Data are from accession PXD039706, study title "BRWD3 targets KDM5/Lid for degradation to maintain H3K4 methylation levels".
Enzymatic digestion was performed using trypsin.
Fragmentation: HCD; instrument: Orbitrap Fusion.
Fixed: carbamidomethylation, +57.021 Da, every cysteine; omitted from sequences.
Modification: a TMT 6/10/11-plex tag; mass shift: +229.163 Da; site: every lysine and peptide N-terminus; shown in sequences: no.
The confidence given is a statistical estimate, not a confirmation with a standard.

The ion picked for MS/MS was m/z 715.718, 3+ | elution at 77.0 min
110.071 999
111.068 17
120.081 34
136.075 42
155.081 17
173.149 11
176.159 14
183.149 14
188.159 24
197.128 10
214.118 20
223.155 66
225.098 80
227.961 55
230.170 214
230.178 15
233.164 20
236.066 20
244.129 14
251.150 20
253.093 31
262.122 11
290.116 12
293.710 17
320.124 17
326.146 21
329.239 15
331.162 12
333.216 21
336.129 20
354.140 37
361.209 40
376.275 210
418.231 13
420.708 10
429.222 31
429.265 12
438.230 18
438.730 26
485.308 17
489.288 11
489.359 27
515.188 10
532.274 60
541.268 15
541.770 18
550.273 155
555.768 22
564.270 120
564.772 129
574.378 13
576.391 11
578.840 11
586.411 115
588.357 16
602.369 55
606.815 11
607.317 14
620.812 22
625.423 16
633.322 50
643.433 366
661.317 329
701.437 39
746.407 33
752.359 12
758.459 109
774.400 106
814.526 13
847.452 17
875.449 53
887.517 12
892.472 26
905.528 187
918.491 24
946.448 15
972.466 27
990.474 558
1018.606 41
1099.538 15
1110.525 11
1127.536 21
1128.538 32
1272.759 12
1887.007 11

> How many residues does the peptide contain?
15 residues in total.

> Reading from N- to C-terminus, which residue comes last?
The residue is lysine (K).

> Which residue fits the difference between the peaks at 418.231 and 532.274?
It works out to 114.043, which fits asparagine (N) (residue mass 114.043).

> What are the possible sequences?
MGNEITDHIFDGPLK
Estimated probability: 99%

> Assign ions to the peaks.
[(110.07, "imm. H"), (120.08, "imm. F"), (155.08, "int. GP"), (223.16, "int. HI-CO"), (225.10, "int. DH-CO"), (230.17, "whole tag"), (251.15, "int. HI"), (253.09, "int. DH"), (293.71, "y3(2+)"), (320.12, "int. FDG"), (333.22, "a1"), (336.13, "int. TDH-H2O"), (354.14, "int. TDH"), (361.21, "b1"), (376.28, "y1"), (418.23, "b2"), (489.36, "y2"), (532.27, "b3"), (564.27, "b8(2+)"), (564.77, "b8(2+) 13C"), (586.41, "y3"), (620.81, "b9(2+)"), (625.42, "y4-H2O"), (633.32, "a4"), (643.43, "y4"), (661.32, "b4"), (746.41, "a5"), (758.46, "y5"), (774.40, "b5"), (847.45, "a6"), (875.45, "b6"), (887.52, "y6-H2O"), (905.53, "y6"), (972.47, "b7-H2O"), (990.47, "b7"), (1018.61, "y7"), (1099.54, "a8"), (1127.54, "b8")]

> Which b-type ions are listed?
b1, b2, b3, b4, b5, b6, b7, b8 and b9.

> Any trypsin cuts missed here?
Zero missed sites.

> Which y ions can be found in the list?
y1, y2, y3, y4, y5, y6 and y7.

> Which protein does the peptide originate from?
Myosin-VIIa (ck, Q9V3Z6), residues 1745 to 1759.